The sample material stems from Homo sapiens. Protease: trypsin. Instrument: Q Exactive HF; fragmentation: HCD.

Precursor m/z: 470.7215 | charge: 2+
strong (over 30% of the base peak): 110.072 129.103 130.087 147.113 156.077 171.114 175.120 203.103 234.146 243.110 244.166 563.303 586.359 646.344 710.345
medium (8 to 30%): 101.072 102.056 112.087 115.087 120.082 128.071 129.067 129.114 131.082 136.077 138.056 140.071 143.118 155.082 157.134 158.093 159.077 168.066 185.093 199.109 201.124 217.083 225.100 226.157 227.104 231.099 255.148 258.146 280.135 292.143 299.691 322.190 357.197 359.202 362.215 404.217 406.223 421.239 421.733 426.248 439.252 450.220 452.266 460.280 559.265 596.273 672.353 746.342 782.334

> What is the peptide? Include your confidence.
TEM[Oxidation]LSESK - 0.99

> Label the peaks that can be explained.
immonium E: 102.056
y1-H2O: 129.103
y1-NH3: 130.087
y1: 147.113
a2: 203.103
b2: 231.099
y2: 234.146
y4: 450.220
y5: 563.303
y6-CH4SO: 646.344
y6: 710.345

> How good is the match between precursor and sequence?
With a calculated m/z of 470.7182, the error comes to +6.9 ppm.

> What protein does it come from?
ASNSD1 upstream open reading frame protein (ASDURF, L0R819), residues 66 to 73.

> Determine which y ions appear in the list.
y1, y2, y4, y5 and y6.